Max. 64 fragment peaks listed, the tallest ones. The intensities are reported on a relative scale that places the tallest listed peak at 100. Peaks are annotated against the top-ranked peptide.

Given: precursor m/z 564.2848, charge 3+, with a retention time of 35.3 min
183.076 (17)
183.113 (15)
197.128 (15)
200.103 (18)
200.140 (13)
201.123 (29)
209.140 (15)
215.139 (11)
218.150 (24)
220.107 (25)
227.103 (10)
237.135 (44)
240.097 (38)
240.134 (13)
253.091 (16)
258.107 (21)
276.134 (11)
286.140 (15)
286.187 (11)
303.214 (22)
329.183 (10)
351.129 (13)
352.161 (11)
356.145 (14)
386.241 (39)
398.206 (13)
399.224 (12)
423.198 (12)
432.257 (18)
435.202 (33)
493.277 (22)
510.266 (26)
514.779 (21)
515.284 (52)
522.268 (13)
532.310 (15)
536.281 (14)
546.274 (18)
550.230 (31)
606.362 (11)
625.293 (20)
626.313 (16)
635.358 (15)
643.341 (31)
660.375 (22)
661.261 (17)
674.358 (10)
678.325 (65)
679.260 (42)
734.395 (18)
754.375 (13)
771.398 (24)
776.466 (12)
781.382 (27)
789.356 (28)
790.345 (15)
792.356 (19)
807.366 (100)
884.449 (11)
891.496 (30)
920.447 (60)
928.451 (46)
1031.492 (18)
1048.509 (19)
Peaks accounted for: 807.366: y6, 678.325: y5, 920.447: y7, 515.284: b5, 386.241: b4, 643.341: b6, 789.356: y6-H2O, 771.398: b7, 303.214: y2, 1048.509: y8, 1031.492: y8-NH3, 432.257: y3, 546.274: y4-NH3, 626.313: b6-NH3, 790.345: y6-NH3, 183.113: b2-NH3, 200.140: b2, 754.375: b7-NH3, 286.187: y2-NH3
Possible sequences:
#1 KASVEQQLEDMERK (confidence 0.99)
Modified residues: none; Calculated mass: 1689.8356 Da; Matched intensity: 39%; Protein: Reticulon-like protein (LMXM_29_2580, E9B128); Protein's organism: Leishmania mexicana; Stretches of unproven order: K1-A2, S3-V4, D10-M11, R13-K14

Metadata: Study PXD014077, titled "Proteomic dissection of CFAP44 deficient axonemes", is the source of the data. The biological source of the sample is Leishmania mexicana MHOM/GT/2001/U1103. Promastigotes extracted with 1% octylglucoside, then 1M NaCl; flagellar skeletons purified by sucrose gradient centrifugation; FASP tryptic digestion; LC-MS/MS on Q Exactive; label-free quantitation (SINQ). Sample conditions: strain: MHOM/GT/2001/U1103 Cas9 T7; material: flagellar skeletons (axonemes) of promastigotes; genotype: parental (Cas9 T7); extract: detergent- and salt-insoluble flagellar skeleton fraction. Cleaved with trypsin. Acquisition details: instrument Q Exactive, fragmentation HCD.